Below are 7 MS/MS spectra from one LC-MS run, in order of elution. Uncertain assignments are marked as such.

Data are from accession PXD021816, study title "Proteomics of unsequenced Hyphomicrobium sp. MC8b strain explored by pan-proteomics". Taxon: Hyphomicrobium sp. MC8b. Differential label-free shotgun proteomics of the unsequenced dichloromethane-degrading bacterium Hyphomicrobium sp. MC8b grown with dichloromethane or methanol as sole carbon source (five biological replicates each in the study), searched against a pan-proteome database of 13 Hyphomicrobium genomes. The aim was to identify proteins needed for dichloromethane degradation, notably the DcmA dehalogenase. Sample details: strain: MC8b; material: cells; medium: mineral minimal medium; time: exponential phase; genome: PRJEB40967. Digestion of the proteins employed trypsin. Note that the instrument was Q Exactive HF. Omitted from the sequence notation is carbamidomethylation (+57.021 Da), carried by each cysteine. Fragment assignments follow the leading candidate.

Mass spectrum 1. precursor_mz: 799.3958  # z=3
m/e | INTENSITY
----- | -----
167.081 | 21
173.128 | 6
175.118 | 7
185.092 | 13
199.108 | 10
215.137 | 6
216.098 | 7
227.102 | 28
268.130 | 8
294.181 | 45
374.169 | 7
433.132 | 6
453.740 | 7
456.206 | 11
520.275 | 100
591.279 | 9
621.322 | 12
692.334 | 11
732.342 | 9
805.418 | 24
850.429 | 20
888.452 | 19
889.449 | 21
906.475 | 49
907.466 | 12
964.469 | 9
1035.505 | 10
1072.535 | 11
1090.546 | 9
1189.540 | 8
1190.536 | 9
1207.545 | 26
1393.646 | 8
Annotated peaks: none made
Sequences that fit: unidentified

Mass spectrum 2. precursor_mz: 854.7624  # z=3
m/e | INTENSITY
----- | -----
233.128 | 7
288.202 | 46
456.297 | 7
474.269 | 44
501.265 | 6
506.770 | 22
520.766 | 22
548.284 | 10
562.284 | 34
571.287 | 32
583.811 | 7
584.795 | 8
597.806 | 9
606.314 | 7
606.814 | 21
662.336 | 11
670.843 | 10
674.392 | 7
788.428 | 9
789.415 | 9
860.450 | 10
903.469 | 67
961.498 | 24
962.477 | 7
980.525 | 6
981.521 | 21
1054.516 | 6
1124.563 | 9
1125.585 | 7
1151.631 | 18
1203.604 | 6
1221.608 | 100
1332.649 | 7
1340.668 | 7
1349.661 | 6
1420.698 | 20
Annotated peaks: {"y2": 288.202, "b4": 456.297, "y4": 474.269, "b9^2": 520.766, "b10-H2O^2": 562.284, "b10^2": 571.287, "b11-H2O^2": 597.806, "b11^2": 606.814, "b12-NH3^2": 662.336, "b12^2": 670.843, "b6": 674.392, "b7": 788.428, "y7": 789.415, "y8": 860.450, "b8": 903.469, "y9": 961.498, "y10": 1124.563, "y11-H2O": 1203.604, "y11": 1221.608, "y12-NH3": 1332.649, "b12": 1340.668, "y12": 1349.661, "y13": 1420.698}
Sequences that fit:
1) RTVVFANDHTAQPYTAISDGEIR picked at isotope +1 (confidence 99%)
Share of listed intensity explained: 80% | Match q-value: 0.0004

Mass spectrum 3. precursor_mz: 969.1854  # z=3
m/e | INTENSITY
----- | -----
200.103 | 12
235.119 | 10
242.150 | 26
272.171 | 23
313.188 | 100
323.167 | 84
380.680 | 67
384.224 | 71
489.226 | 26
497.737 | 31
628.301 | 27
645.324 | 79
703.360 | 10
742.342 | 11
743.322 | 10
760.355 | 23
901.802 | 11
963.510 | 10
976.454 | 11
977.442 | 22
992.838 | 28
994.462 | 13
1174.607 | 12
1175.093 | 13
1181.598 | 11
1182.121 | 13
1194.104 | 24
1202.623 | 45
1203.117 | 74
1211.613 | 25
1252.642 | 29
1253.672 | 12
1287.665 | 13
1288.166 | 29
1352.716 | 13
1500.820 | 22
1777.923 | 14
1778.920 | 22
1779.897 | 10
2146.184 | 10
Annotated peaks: {"QA internal": 200.103, "PH internal": 235.119, "LQ internal": 242.150, "y2": 272.171, "b3": 313.188, "y5^2": 323.167, "y6^2": 380.680, "b4": 384.224, "y8-NH3^2": 489.226, "y8^2": 497.737, "y5-NH3": 628.301, "y5": 645.324, "y6-NH3": 743.322, "y6": 760.355, "y8-NH3": 977.442, "y8": 994.462, "y20-NH3^2": 1174.607, "y21-H2O^2": 1202.623, "y21-NH3^2": 1203.117, "y21^2": 1211.613, "y22-NH3^2": 1252.642, "y23-H2O^2": 1287.665, "y23-NH3^2": 1288.166, "b14": 1500.820}
Sequences that fit:
1) ALQAVGFQITSIRDVTPIPHN[Deamidated]GCRPR picked at isotope +1 (confidence 90%)
Share of listed intensity explained: 80%

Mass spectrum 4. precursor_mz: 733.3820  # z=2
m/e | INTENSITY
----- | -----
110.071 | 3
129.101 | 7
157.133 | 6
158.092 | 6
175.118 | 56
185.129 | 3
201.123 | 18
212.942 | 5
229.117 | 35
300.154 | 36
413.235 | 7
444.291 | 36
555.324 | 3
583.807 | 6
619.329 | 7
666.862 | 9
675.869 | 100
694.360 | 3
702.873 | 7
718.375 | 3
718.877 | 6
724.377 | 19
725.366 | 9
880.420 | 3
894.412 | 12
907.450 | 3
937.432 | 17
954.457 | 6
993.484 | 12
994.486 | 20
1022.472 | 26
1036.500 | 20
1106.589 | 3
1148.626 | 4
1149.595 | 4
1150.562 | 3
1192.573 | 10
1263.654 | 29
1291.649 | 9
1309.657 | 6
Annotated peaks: {"IA-CO internal": 157.133, "y1-NH3": 158.092, "y1": 175.118, "IA internal": 185.129, "a2": 201.123, "b2": 229.117, "b3": 300.154, "b4": 413.235, "y4": 444.291, "y12^2": 583.807, "y13^2": 619.329, "y14-H2O^2": 666.862, "y14^2": 675.869, "precursor-H2O^2": 724.377, "y10-NH3": 937.432, "y10": 954.457, "b11": 1022.472, "y11-NH3": 1036.500, "b13": 1192.573, "a14": 1263.654, "b14": 1291.649}
Sequences that fit:
1) DIAIVGSSGAELGVR plus a sodium ion in place of a proton (+21.982 Da), site not determined (confidence 45%)
2) DLAIVGSSGAELGVR with a sodium ion in place of a proton (+21.982 Da); the site is not settled (confidence 45%)

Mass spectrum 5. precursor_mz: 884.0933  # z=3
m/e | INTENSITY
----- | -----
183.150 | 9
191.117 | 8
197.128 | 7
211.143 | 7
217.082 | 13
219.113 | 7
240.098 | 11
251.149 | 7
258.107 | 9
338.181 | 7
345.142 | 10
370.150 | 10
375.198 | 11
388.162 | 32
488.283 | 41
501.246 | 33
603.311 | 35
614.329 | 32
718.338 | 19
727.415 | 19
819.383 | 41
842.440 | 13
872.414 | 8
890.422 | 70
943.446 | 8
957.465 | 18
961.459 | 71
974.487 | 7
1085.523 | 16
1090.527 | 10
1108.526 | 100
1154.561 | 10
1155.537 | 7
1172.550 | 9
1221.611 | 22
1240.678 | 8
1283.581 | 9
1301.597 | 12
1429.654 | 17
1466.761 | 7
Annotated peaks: {"FA-CO internal": 191.117, "TD internal": 217.082, "FA internal": 219.113, "EQ-H2O internal": 240.098, "HL internal": 251.149, "EQ internal": 258.107, "y3": 375.198, "a3": 388.162, "y4": 488.283, "y5": 603.311, "y6": 718.338, "y7": 819.383, "y8-H2O": 872.414, "y8": 890.422, "y9-H2O": 943.446, "y9": 961.459, "y10-H2O": 1090.527, "y10": 1108.526, "y11": 1221.611}
Sequences that fit:
1) DYHLLLDEQGDQIFAATDDIAER picked at isotope +2 (confidence 90%)
Share of listed intensity explained: 66% | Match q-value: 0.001

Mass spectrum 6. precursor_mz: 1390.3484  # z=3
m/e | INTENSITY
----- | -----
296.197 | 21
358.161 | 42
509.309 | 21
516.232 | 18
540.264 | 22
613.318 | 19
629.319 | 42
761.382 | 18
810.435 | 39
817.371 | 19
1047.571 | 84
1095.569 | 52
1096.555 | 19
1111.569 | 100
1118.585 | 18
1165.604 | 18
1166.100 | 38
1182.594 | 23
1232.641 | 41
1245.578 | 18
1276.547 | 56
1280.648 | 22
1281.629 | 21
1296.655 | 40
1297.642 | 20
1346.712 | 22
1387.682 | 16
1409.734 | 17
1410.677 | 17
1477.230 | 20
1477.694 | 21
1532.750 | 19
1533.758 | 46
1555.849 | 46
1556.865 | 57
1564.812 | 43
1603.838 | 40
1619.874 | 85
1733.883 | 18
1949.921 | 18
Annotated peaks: {"b3-H2O": 296.197, "IED internal": 358.161, "PILNA internal": 509.309, "y4": 516.232, "b5-H2O": 540.264, "y5": 629.319, "y15^2": 810.435, "b7": 817.371, "y10-CH4SO": 1047.571, "y10": 1111.569, "y11": 1182.594, "y12-CH4SO": 1232.641, "y12": 1296.655, "y27^2": 1387.682, "y13": 1409.734, "y15": 1619.874}
Sequences that fit:
1) LSIEDMQGGTFTISN[Deamidated]GGVYGSLMSTPILNAPQSGILGM[Oxidation]HR picked at isotope +2 (confidence 60%)

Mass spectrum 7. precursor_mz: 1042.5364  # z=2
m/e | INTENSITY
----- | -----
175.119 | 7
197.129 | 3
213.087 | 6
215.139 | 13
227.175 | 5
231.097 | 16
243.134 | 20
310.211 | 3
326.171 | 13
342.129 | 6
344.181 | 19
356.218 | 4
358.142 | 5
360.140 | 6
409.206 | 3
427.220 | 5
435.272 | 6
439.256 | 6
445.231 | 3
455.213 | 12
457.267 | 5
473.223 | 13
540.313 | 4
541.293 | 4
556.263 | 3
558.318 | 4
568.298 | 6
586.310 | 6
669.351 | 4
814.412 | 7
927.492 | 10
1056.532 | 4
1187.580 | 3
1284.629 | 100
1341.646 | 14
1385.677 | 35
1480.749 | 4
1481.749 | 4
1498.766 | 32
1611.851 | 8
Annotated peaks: {"y1": 175.119, "ET-H2O internal": 213.087, "a2": 215.139, "IL internal": 227.175, "ET internal": 231.097, "b2": 243.134, "b3-H2O": 326.171, "ETE-H2O internal": 342.129, "b3": 344.181, "EIL internal": 356.218, "PME internal": 358.142, "ETE internal": 360.140, "a4": 445.231, "b4-H2O": 455.213, "TEIL internal": 457.267, "b4": 473.223, "b5-H2O": 568.298, "b5": 586.310, "y6": 814.412, "y7": 927.492, "y8": 1056.532, "y9": 1187.580, "y10": 1284.629, "y11": 1385.677, "y12-H2O": 1480.749, "y12-NH3": 1481.749, "y12": 1498.766, "y13": 1611.851}
Sequences that fit:
1) LETEILTPMEISYE[Methyl]FVR (confidence 30%)